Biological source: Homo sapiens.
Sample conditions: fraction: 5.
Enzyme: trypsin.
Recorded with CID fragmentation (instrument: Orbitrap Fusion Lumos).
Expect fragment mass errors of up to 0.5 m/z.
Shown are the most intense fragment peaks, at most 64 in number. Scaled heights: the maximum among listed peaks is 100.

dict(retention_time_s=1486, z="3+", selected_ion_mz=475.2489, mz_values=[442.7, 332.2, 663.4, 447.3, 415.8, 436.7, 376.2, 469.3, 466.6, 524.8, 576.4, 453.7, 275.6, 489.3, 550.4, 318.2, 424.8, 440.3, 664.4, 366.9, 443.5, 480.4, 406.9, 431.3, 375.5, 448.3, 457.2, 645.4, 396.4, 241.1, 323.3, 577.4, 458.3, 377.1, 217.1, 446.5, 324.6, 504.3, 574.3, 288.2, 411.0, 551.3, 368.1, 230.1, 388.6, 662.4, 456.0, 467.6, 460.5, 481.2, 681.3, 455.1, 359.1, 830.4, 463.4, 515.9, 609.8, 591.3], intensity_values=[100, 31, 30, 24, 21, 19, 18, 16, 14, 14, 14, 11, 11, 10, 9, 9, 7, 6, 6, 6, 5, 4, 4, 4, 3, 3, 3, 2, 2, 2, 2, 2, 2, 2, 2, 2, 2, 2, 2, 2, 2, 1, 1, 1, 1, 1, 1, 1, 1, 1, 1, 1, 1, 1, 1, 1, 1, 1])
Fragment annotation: {"y1 +K(tmt)": 376.2, "y2 +A": 447.3, "y3 +E": 576.4, "y4 +S": 663.4, "b5++": 424.8, "b6++ +E": 489.3, "b7++ +A": 524.8, "y4-H2O": 645.4, "b3-H3PO4": 550.4, "b3-H3PO4++": 275.6, "b5-H3PO4++": 375.5, "b5-H2O++": 415.8, "b6-H3PO4++": 440.3, "y4++ or b4-H3PO4++": 332.2, "parent-H3PO4+++": 442.7, "parent-H2O+++": 469.3, "y1 isotope": 377.1, "y2 isotope": 448.3, "b3-H3PO4 isotope": 551.3, "y3 isotope": 577.4, "y4 isotope": 664.4}
Possible identities:
* (tmt)-HNS(ph)ISEAK(tmt) (95%)
Mods: a TMT 6/10/11-plex tag on the N-terminus, phosphorylation on S3 and a TMT 6/10/11-plex tag on K8
Calculated mass: 1422.7274 Da
Explained intensity: 74%
Taxon: Homo sapiens